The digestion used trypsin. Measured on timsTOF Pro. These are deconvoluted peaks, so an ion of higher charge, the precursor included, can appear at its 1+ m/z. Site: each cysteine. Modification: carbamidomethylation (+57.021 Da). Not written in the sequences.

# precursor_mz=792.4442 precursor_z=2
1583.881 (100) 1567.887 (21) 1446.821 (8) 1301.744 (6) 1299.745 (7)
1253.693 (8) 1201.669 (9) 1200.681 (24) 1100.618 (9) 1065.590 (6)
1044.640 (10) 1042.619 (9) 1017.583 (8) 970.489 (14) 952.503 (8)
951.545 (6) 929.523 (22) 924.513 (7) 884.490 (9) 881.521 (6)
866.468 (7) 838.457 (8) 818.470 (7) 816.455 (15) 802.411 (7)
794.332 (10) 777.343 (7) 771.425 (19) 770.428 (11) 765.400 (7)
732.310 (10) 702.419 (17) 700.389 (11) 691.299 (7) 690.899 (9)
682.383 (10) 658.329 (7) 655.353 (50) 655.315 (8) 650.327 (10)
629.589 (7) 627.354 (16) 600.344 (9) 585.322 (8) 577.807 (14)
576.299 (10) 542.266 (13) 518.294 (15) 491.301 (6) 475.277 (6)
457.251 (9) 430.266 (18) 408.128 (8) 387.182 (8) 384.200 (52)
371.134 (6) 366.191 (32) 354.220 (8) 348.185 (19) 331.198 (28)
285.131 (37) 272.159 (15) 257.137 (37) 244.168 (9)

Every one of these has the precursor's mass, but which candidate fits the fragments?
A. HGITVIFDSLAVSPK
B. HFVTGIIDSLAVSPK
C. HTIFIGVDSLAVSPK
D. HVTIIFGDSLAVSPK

HFVTGIIDSLAVSPK, labeled B. Totals of matched b and y ions: 9 for A, 17 for B, 9 for C and 9 for D.

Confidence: confident, 99%
Peak assignments: {"y2": 244.168, "a2": 257.137, "int(TGI)": 272.159, "b2": 285.131, "y3": 331.198, "b3-H2O": 366.191, "b3": 384.200, "y4": 430.266, "b5": 542.266, "b11++": 577.807, "b12++": 627.354, "b6": 655.353, "y8": 816.455, "y9": 929.523, "b9-H2O": 952.503, "b9": 970.489, "y10": 1042.619, "b10-H2O": 1065.590, "y12": 1200.681, "b12": 1253.693, "y13": 1299.745, "y14": 1446.821, "parent": 1583.881}